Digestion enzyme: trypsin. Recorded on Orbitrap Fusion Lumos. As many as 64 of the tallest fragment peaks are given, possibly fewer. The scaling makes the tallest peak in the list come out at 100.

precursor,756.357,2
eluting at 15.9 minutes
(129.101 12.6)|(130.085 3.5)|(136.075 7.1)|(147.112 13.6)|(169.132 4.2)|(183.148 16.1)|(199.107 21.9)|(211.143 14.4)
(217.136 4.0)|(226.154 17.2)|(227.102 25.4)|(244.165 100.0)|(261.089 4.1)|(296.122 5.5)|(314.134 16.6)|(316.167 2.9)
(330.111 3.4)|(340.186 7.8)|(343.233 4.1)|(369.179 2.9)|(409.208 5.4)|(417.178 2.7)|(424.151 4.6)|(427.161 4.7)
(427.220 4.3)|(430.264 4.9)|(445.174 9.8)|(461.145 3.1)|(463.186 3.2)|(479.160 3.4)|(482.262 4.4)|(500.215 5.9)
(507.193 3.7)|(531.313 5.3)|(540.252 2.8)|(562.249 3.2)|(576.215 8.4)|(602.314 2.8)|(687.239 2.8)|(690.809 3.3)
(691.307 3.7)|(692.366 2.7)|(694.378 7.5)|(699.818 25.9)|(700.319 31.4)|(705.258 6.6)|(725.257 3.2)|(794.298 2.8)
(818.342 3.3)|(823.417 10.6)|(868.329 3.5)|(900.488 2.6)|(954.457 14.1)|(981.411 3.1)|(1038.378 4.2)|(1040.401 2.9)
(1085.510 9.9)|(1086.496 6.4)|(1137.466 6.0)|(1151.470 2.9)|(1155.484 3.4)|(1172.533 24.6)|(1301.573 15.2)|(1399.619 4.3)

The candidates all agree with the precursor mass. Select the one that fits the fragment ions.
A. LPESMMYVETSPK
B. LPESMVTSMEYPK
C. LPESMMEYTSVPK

LPESMMEYTSVPK, labeled C. Matched b and y ions: 11 for A, 10 for B and 17 for C.

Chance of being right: 99%
Annotation: 129.101 y1-18; 130.085 y1-17; 136.075 Y immonium; 147.112 y1; 183.148 a2; 199.107 int PE-28; 211.143 b2; 226.154 y2-18; 227.102 int PE; 244.165 y2; 261.089 int ME; 296.122 int PES-18; 314.134 int PES; 340.186 b3; 343.233 y3; 409.208 b4-18; 424.151 int MEY; 427.220 b4; 430.264 y4; 445.174 int PESM; 479.160 int ESMM; 531.313 y5; 540.252 b5-18; 576.215 int PESMM; 690.809 y12-18^2; 691.307 y12-17^2; 694.378 y6; 699.818 y12^2; 700.319 y12^2 M+1; 705.258 int PESMME; 818.342 b7; 823.417 y7; 954.457 y8; 981.411 b8; 1085.510 y9; 1151.470 b10-18; 1172.533 y10; 1301.573 y11